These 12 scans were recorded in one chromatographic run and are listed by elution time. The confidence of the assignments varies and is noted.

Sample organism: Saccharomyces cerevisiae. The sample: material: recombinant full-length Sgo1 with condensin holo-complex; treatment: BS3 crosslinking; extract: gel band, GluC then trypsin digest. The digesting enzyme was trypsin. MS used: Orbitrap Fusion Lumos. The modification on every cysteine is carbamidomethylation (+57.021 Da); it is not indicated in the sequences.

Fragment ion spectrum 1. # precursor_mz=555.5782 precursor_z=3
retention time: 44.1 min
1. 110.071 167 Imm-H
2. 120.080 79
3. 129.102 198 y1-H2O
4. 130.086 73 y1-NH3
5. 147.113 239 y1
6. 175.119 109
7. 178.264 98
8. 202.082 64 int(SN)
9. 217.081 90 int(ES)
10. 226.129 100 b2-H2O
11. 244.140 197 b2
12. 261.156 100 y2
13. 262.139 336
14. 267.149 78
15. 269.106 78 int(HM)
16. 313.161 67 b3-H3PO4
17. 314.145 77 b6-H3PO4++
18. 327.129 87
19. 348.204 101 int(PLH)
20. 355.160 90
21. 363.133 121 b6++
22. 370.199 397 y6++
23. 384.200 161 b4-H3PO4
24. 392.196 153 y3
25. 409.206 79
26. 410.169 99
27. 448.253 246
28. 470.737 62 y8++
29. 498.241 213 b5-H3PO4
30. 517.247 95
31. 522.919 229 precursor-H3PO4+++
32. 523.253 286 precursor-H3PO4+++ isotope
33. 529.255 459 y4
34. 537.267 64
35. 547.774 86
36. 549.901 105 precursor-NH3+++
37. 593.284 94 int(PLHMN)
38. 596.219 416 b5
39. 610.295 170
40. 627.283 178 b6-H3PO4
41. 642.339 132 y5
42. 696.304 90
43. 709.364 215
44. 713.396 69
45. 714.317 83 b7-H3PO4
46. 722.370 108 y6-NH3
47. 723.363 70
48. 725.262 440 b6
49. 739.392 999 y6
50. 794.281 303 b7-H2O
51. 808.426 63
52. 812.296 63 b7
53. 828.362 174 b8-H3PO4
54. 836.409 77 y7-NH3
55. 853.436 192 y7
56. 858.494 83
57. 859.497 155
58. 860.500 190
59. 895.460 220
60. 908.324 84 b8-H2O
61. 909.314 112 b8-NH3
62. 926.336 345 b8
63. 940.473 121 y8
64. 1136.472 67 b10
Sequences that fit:
1) RSS[+79.9663]ANESNPLHMNK (80%)
2) RS[+79.9663]SANESNPLHMNK (20%)
These differ only in where the modification sits.

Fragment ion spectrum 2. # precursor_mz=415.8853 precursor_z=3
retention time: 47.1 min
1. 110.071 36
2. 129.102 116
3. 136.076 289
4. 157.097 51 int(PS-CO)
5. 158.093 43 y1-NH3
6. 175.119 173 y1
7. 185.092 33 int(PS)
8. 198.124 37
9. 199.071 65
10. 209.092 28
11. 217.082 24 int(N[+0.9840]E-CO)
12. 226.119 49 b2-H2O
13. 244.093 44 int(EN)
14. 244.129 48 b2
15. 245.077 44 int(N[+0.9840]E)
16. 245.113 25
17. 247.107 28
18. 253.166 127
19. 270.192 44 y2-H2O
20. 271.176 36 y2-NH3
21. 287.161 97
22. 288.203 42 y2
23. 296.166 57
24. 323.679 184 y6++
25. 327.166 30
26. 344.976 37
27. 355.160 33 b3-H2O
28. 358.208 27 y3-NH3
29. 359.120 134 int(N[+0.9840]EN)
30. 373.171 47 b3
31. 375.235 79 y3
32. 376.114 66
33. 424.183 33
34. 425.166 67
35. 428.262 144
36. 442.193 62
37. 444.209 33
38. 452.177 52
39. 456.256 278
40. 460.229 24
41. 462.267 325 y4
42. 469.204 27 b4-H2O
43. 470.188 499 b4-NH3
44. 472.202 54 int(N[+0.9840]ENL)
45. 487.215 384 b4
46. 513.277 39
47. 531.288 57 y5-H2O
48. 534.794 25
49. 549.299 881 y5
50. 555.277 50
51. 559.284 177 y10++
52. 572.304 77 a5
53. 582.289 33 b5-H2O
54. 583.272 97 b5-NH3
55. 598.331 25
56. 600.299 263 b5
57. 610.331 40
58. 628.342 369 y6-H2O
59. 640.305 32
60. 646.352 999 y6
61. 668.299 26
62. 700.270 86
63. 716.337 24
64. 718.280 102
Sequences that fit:
1) KN[+0.9840]ENLPSSSLR (98%)

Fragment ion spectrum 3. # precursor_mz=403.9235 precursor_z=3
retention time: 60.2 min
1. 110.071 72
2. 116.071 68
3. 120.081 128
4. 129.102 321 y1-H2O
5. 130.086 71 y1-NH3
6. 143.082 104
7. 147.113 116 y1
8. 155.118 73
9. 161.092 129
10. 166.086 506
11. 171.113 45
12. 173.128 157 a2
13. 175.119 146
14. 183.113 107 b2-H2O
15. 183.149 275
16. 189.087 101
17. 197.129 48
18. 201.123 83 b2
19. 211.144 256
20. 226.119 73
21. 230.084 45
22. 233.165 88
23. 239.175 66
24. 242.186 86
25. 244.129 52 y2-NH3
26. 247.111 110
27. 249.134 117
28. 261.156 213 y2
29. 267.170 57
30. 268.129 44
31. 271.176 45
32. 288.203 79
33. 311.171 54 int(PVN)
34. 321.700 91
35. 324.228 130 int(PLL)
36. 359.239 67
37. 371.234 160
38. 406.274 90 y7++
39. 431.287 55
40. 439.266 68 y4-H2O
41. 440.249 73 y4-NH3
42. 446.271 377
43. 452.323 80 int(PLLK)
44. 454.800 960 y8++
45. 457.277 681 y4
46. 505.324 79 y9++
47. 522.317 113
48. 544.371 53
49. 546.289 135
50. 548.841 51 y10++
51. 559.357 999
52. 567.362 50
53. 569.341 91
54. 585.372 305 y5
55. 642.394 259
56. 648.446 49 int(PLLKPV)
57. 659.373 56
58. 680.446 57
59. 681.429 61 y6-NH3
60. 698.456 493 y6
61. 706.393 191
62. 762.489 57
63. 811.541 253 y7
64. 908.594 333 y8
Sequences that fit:
1) LSTPLLKPVNK (99%)

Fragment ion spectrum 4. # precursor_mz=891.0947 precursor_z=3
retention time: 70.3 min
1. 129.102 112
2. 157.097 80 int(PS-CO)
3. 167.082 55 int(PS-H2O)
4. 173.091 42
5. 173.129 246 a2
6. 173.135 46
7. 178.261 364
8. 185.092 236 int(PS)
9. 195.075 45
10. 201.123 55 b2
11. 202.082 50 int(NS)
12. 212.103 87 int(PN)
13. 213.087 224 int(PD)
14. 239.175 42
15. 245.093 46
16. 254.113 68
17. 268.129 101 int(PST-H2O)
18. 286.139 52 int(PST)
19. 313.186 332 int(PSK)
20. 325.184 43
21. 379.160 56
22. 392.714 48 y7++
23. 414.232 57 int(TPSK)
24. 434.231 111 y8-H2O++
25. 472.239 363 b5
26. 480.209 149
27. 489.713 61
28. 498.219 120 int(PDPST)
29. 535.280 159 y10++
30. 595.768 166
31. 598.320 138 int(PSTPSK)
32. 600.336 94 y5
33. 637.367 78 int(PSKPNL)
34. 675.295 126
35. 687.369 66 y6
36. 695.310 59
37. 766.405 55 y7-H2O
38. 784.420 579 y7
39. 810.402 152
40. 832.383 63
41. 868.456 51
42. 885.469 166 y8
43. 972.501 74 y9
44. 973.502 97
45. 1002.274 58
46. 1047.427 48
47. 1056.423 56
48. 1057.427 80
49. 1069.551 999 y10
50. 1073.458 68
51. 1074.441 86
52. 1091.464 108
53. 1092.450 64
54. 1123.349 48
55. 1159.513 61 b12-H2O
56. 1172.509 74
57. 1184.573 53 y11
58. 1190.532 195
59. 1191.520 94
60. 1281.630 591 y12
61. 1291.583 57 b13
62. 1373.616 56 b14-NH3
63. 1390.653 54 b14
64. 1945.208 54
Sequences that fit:
1) SLPSSSTTNTNSNVPDPSTPSKPNLE (90%)

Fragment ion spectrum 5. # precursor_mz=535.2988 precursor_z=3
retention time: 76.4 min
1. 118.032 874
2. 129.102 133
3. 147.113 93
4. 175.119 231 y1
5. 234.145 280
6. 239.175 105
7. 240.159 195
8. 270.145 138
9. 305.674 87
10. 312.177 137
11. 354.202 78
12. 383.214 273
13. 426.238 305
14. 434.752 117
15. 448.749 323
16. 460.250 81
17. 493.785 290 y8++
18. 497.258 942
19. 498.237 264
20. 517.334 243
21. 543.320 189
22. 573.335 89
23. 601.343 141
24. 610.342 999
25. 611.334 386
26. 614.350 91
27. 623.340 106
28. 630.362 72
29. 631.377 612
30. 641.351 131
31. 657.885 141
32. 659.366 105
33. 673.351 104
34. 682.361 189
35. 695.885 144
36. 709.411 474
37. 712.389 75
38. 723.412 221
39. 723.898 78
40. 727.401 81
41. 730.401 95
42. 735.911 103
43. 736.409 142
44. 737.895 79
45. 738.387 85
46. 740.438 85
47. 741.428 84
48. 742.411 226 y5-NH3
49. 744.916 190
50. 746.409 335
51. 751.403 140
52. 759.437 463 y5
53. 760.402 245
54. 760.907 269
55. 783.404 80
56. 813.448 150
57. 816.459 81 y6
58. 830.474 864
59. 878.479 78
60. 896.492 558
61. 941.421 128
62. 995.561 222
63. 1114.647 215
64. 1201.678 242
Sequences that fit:
1) FGLTTPGLGWVLWR picked at isotope +1 (45%)

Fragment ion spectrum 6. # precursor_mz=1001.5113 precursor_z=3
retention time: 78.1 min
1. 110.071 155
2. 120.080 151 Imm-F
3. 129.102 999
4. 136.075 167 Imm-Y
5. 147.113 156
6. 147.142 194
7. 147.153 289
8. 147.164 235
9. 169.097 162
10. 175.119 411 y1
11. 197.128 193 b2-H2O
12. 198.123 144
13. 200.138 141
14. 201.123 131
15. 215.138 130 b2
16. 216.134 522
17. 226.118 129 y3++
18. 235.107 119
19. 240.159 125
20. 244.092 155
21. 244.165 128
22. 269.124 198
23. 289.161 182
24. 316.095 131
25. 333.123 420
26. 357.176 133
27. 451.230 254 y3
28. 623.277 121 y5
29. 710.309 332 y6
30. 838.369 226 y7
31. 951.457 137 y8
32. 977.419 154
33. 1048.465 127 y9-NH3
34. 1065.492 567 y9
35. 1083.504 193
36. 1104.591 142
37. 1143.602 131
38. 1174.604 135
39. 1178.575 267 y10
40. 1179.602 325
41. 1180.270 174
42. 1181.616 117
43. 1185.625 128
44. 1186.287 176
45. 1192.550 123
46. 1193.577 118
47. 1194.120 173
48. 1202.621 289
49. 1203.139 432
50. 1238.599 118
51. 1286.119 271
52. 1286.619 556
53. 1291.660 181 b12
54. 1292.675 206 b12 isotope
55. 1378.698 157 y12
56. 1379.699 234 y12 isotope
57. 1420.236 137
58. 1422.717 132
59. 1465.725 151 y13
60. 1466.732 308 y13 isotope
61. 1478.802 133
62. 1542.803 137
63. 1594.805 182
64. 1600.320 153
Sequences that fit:
1) ITSKPAVNTTDYDKSSLINLQSGDFER picked at isotope +3 (80%)
2) ITSKPAVN[+0.9840]TTDYDKSSLINLQSGDFER picked at isotope +2 (10%)
The 1 Da shift has two readings: isotope or deamidation.

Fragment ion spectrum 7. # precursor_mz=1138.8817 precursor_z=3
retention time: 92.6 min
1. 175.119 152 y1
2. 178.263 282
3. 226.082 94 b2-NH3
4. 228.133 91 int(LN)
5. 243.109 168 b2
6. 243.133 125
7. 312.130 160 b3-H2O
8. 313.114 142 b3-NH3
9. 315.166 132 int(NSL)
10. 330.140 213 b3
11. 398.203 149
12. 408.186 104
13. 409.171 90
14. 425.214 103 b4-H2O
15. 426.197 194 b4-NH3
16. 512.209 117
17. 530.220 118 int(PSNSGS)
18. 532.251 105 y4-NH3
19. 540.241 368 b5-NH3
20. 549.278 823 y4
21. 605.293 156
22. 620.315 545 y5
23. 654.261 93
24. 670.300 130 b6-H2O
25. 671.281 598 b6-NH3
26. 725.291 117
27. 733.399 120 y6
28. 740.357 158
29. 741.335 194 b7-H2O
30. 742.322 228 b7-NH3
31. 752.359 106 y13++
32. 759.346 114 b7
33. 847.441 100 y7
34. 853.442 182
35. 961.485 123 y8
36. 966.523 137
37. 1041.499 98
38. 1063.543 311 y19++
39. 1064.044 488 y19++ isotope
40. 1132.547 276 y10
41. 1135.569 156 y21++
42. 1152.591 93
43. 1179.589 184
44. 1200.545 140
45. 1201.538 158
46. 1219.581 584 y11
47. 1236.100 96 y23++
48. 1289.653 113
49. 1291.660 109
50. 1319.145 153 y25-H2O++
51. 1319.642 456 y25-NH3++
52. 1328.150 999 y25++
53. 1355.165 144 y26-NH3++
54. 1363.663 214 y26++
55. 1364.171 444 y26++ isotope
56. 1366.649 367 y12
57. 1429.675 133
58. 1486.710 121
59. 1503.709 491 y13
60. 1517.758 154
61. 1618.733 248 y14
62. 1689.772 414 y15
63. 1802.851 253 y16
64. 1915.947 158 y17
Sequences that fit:
1) QNSLNMAPSNSGSPIIIADHFSGNNNIAPNYR picked at isotope +1 (99%)

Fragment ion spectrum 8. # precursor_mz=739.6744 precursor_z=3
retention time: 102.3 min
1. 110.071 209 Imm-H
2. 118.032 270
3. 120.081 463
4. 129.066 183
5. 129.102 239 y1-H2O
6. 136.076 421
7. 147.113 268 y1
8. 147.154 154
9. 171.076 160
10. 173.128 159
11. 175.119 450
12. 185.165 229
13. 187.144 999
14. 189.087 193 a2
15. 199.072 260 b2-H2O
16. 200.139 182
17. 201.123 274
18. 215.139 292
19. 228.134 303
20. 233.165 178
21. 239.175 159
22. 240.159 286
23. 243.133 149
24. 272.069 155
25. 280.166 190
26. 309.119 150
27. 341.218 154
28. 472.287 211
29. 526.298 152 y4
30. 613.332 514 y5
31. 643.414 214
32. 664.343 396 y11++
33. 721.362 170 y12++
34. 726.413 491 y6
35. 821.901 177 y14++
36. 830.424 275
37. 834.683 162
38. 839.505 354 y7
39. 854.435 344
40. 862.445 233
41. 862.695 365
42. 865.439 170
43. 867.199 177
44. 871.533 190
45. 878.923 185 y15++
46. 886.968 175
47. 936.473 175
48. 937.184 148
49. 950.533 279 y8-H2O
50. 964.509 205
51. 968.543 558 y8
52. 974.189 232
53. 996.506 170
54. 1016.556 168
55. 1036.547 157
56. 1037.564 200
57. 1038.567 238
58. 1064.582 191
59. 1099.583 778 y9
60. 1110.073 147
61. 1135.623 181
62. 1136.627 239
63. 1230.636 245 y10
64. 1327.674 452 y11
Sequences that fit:
1) ESENNSNNPMMEIISHIEK picked at isotope +1 (98%)

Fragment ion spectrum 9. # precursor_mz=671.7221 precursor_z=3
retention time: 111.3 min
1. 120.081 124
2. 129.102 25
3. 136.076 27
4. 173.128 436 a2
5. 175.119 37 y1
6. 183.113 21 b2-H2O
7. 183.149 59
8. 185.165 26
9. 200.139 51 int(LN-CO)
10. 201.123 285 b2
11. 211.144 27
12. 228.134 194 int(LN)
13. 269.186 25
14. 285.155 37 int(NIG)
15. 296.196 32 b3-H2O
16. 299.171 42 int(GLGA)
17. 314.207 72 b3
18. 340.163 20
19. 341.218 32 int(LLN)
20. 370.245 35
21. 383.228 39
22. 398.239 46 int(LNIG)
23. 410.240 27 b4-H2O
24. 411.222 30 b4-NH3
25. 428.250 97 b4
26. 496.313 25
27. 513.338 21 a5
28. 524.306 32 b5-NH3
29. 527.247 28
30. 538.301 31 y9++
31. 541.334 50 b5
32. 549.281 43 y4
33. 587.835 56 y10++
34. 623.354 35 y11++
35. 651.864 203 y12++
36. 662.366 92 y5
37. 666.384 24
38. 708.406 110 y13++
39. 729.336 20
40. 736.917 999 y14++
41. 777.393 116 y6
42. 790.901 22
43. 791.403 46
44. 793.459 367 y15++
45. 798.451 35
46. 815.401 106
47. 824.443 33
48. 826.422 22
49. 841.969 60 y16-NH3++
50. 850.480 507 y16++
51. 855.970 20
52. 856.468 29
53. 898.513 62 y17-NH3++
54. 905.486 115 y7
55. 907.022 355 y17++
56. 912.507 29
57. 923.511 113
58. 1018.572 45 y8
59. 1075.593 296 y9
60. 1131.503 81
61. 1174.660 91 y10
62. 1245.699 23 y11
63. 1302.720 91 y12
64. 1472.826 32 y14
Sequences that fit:
1) SLLNIGLGAVGLKDLTLCR (99%)

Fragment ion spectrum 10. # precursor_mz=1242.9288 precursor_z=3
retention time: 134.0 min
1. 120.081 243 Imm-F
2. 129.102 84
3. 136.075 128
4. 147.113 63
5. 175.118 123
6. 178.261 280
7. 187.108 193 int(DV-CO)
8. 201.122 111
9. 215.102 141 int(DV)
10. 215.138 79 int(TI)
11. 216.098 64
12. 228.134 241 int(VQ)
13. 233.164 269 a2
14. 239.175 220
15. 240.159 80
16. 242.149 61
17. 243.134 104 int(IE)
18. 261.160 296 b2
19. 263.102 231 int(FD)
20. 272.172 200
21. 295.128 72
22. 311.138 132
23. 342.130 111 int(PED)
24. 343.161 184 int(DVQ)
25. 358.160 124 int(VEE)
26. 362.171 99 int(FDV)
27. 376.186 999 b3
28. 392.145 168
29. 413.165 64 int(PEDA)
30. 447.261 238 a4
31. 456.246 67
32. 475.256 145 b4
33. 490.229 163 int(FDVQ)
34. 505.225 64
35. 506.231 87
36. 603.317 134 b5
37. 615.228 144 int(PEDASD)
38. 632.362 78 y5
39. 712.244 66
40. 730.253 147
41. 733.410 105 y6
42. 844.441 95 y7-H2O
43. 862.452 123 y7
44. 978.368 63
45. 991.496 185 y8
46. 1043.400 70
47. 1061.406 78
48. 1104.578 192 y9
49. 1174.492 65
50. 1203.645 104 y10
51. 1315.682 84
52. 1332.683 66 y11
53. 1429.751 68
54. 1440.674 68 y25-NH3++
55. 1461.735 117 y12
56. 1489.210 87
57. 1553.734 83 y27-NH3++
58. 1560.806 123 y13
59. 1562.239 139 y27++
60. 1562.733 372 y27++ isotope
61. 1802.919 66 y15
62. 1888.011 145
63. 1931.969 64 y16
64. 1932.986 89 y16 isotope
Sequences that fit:
1) IFDVQPEDASDDFTTIEEIVEEVLEETKEKVE picked at isotope +1 (90%)

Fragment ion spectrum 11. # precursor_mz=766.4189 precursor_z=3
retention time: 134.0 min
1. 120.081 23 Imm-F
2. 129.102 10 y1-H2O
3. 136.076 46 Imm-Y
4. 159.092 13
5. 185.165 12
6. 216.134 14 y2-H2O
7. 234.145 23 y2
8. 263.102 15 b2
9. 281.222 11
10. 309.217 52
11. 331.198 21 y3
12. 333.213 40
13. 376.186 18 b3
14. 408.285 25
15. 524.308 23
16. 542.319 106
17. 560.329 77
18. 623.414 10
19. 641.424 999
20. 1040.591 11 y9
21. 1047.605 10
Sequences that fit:
1) FDLLYYINTLAQHILFPSK picked at isotope +1 (90%)

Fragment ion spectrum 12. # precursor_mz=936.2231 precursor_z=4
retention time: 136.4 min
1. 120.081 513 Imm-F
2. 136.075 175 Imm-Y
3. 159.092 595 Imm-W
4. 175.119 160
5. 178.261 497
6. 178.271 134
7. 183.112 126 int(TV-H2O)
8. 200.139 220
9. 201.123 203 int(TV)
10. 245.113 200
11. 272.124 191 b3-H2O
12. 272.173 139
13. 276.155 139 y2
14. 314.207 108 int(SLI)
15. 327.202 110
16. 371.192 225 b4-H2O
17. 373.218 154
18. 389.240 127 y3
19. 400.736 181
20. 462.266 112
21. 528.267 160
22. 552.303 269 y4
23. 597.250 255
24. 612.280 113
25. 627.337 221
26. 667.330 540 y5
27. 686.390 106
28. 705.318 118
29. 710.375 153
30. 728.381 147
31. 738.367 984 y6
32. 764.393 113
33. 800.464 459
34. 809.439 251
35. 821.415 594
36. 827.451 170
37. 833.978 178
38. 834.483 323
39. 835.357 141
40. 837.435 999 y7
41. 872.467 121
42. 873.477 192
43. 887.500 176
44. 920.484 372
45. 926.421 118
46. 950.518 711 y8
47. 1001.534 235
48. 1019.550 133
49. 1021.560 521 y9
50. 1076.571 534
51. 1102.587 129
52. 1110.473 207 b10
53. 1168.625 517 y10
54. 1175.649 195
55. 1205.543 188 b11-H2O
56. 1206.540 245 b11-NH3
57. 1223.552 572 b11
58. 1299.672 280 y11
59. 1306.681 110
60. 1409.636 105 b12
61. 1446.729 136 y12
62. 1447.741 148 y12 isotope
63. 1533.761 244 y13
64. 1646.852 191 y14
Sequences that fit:
1) STTVNDSYQNIWLMQSLILSFMFALVADYLEK picked at isotope +1 (99%)